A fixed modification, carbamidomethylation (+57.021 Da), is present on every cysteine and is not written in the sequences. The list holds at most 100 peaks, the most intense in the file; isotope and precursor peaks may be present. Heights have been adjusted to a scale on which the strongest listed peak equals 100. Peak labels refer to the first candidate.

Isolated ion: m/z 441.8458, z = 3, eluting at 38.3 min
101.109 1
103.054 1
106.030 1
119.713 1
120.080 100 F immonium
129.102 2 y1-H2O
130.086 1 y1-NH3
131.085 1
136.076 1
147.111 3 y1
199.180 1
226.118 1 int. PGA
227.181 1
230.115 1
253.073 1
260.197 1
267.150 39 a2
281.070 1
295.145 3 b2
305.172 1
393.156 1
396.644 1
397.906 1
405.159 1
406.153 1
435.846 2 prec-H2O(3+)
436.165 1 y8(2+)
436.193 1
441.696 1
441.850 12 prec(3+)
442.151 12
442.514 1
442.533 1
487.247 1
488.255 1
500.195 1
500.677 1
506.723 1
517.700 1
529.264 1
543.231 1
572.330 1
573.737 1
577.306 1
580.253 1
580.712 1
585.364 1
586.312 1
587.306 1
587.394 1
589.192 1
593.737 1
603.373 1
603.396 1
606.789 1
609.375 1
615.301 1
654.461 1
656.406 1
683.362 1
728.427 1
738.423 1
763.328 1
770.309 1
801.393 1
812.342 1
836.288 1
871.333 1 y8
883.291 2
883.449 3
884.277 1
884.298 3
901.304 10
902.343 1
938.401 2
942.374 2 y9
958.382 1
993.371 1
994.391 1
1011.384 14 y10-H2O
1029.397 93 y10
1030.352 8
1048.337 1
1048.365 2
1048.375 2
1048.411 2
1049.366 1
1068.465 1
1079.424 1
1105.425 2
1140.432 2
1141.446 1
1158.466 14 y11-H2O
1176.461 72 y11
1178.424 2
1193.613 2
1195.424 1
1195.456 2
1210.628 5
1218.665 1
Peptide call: FFSASCVPGADK and a calcium ion in place of two protons (+37.947 Da), position not fixed by the fragments [doubtful]
Measured neutral mass: 1322.516 Da

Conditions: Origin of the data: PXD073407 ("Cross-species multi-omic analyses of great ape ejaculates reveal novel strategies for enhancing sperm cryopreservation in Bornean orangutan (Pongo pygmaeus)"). Species in the dataset: Pan troglodytes and Pongo pygmaeus. Experimental condition: material: seminal plasma. Digestion protease: trypsin. These spectra were measured on Orbitrap Fusion.